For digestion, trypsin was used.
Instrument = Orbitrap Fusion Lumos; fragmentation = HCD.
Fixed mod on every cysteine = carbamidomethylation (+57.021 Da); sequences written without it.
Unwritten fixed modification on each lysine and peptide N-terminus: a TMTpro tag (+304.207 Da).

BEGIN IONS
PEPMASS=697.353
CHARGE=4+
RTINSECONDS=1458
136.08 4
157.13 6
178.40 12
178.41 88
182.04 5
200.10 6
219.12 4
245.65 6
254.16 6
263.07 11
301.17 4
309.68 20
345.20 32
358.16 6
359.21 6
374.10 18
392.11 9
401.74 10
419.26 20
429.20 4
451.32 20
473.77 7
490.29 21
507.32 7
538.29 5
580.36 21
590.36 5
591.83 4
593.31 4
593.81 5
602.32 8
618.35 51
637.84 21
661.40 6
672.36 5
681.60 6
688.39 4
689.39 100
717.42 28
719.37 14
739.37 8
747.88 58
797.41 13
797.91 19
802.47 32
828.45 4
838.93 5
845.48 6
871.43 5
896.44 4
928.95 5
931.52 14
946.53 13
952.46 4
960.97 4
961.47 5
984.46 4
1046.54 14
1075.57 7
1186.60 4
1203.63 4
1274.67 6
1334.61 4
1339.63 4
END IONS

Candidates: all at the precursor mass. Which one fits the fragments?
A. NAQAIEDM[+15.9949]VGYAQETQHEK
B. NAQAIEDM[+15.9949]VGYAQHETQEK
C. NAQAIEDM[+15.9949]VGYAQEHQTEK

It is A, NAQAIEDM[+15.9949]VGYAQETQHEK. Matches among the b and y ions: 23 for A, 18 for B and 20 for C.

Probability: 99%
Peak identities: imm(Y) = 136.08 | int. AQ = 200.10 | int. DM[+15.9949] = 263.07 | int. IED = 358.16 | y3++ = 359.21 | int. EDM[+15.9949]-H2O = 374.10 | int. EDM[+15.9949] = 392.11 | b1 = 419.26 | int. AIED = 429.20 | y1 = 451.32 | y5++ = 473.77 | b2 = 490.29 | y6++ = 538.29 | y2 = 580.36 | a3 = 590.36 | y7-H2O++ = 593.31 | y7-NH3++ = 593.81 | y7++ = 602.32 | b3 = 618.35 | y8++ = 637.84 | a4 = 661.40 | b4-NH3 = 672.36 | b4 = 689.39 | y3 = 717.42 | y9++ = 719.37 | y10-NH3++ = 739.37 | y10++ = 747.88 | y11++ = 797.41 | y11++ M+1 = 797.91 | b5 = 802.47 | y4-NH3 = 828.45 | y4 = 845.48 | b6 = 931.52 | y5 = 946.53 | y14-NH3++ = 984.46 | b7 = 1046.54 | y6 = 1075.57 | y7-NH3 = 1186.60 | y7 = 1203.63 | y8 = 1274.67